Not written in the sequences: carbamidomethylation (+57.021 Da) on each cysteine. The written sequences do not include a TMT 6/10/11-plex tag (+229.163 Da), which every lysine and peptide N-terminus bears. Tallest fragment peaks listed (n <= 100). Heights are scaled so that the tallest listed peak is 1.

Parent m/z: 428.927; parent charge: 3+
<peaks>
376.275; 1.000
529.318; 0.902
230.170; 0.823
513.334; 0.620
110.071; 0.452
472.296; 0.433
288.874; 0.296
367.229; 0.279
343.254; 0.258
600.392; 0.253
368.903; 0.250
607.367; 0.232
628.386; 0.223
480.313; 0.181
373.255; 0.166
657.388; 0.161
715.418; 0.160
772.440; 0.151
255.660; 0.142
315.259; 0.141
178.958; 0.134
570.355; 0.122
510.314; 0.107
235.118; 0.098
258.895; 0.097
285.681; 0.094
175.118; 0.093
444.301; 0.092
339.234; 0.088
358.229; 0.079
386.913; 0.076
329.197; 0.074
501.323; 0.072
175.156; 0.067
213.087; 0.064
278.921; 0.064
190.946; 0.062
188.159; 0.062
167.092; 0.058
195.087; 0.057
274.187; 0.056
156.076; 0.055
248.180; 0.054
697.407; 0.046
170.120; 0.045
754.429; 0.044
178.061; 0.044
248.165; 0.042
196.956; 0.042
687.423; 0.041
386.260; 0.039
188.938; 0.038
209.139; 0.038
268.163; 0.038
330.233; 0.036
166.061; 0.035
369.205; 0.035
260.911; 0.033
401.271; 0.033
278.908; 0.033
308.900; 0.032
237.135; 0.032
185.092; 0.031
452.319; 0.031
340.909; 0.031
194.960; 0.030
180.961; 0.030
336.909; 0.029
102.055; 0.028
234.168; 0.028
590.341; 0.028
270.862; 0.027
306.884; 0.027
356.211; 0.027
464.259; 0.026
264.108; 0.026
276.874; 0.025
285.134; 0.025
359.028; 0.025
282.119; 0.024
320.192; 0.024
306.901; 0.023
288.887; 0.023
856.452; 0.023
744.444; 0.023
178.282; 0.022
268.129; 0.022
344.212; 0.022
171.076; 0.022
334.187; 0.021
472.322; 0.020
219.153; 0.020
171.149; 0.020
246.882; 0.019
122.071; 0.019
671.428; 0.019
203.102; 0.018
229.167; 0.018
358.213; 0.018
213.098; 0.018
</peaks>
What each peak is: y1 +K at 376.275 | y2 +H at 513.334 | y3 +G at 570.355 | y3 2+ at 285.681 | y4 +S at 657.388 | y4 2+ at 329.197 | b1 +L at 343.254 | b2 +E at 472.296 | b3 +G at 529.318 | b4 +V at 628.386 | b5 +S at 715.418 | b6 +G at 772.440 | y4-H2O 2+ at 320.192 | b5-H2O at 697.407 | b6-H2O at 754.429 | a1 at 315.259 | a2 at 444.301 | a3 at 501.323 | a4 at 600.392 | a5 at 687.423 | a6 at 744.444 | int. GH-CO at 167.092 | int. GH at 195.087 | int. SGH-H2O at 264.108 | int. SGH at 282.119 | imm E at 102.055 | imm H at 110.071 | cleaved tag at 230.170
Leading candidate: LEGVSGHK
Estimated confidence: 99%
Mods: only the fixed ones; Formula: C51[13C]8H99N13[15N]2O16; Monoisotopic mass: 1283.7603 Da; Intensity explained: 60%; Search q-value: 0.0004; Protein match: Endoglin (Eng, Q63961); Protein positions: 211-218; Taxon: Mus musculus; Observed mass: 1283.759 Da

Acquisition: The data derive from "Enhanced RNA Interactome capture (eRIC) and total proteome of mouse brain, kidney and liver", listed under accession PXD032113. The sample under study is from Mus musculus. Experimental condition: strain: C57BL/6J; genotype: wild type. Protease used: trypsin. The instrument in this experiment was Orbitrap Fusion Lumos.